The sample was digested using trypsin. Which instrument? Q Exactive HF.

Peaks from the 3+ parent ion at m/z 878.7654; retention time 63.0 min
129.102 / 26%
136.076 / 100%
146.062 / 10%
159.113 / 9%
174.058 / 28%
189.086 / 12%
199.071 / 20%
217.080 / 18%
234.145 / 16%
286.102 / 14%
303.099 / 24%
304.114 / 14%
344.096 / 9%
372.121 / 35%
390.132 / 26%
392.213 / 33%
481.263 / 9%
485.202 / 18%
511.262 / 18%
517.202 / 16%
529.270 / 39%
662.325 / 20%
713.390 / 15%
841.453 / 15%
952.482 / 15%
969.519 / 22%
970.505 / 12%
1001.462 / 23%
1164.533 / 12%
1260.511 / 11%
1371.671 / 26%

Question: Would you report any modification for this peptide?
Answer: Yes: acetylation on the N-terminus.

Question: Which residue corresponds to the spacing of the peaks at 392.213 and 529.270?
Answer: A gap of 137.057 fits histidine (H), residue mass 137.059.

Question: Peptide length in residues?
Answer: The peptide is 24 residues long.

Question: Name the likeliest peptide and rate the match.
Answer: {"(+42.01)-MESIKQGANYVSESVQQALHGTSK": "firm, 99%"}

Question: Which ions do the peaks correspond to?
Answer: 129.102 = y1-H2O, 136.076 = imm. Y, 146.062 = a1, 174.058 = b1, 189.086 = internal TS, 199.071 = internal ES-H2O, 217.080 = internal ES, 234.145 = y2, 286.102 = internal SES-H2O, 303.099 = b2, 304.114 = internal SES, 372.121 = b3-H2O, 390.132 = b3, 392.213 = y4, 485.202 = b4-H2O, 511.262 = y5-H2O, 529.270 = y5, 713.390 = y7, 841.453 = y8, 952.482 = y9-NH3, 969.519 = y9, 1001.462 = b9, 1164.533 = b10, 1371.671 = y13

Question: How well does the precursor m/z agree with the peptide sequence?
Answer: The calculated m/z equals 878.7658; accordingly, the error equals -0.4 ppm.

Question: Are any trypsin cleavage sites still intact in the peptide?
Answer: 1, namely after K5.

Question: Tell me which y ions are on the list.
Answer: y2, y4, y5, y7, y8, y9 and y13.

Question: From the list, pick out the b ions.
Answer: b1, b2, b3, b9 and b10.